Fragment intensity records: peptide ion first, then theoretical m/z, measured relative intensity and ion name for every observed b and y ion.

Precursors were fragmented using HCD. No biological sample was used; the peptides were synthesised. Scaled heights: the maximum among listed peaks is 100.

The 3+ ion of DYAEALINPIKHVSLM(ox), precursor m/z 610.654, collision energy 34
166.05	56	y1
279.10	100	b2
279.14	24	y2
350.13	27	b3
366.17	20	y3
465.24	6	y4
470.77	23	y8²⁺
479.18	6	b4
527.79	25	y9²⁺
550.21	4	b5
584.33	15	y10²⁺
602.30	24	y5
640.87	12	y11²⁺
676.39	26	y12²⁺
730.39	13	y6
740.91	15	y13²⁺
776.43	35	y14²⁺
843.48	5	y7
940.53	56	y8
1054.57	35	y9
1167.66	9	y10

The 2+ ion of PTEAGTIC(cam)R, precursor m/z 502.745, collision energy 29
175.12	9	y1
199.11	36	b2
328.15	15	b3
335.15	5	y2
399.19	9	b4
448.23	7	y3
454.22	1	y8²⁺
549.28	7	y4
606.30	54	y5
677.34	68	y6
806.38	100	y7
907.43	92	y8

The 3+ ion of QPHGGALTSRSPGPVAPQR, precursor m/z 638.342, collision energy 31
175.12	8	y1
226.12	7	b2
363.18	2	b3
400.23	2	y3
411.24	7	y8²⁺
626.84	14	y12²⁺
667.39	2	y6
683.38	17	y13²⁺
718.90	9	y14²⁺
747.41	28	y15²⁺
775.92	86	y16²⁺
821.46	9	y8
844.45	100	y17²⁺
908.49	7	y9

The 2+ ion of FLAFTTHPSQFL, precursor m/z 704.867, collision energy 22
132.10	21	y1
261.16	67	b2
279.17	31	y2
332.20	39	b3
479.27	11	b4
565.79	24	b10²⁺
574.79	17	y10²⁺
591.31	15	y5
631.33	7	y11²⁺
639.32	42	b11²⁺
728.37	8	y6
818.42	15	b7
829.42	15	y7
930.47	42	y8
1077.54	62	y9
1130.56	41	b10
1148.57	100	y10

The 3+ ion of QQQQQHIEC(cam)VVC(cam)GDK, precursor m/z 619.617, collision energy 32
147.11	31	y1
240.10	91	y4²⁺
257.12	34	b2
262.14	13	y2
289.63	6	y5²⁺
319.16	40	y3
339.17	2	y6²⁺
385.18	13	b3
389.68	5	b6²⁺
419.18	6	y7²⁺
446.23	1	b7²⁺
479.19	100	y4
483.70	1	y8²⁺
513.24	3	b4
540.25	3	y9²⁺
578.26	76	y5
590.76	2	b9²⁺
608.78	55	y10²⁺
640.30	2	b10²⁺
641.30	2	b5
672.81	8	y11²⁺
677.33	31	y6
736.83	12	y12²⁺
778.36	2	b6
800.86	15	y13²⁺
837.36	58	y7
855.87	6	b14²⁺
864.89	2	y14²⁺
966.40	81	y8
1079.49	35	y9
1216.54	13	y10
1344.60	2	y11

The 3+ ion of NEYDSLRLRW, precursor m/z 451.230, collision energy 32
205.10	4	y1
244.09	3	b2
315.70	2	y4²⁺
361.20	1	y2
372.24	4	y5²⁺
415.75	47	y6²⁺
473.27	100	y7²⁺
554.80	48	y8²⁺
619.32	15	y9²⁺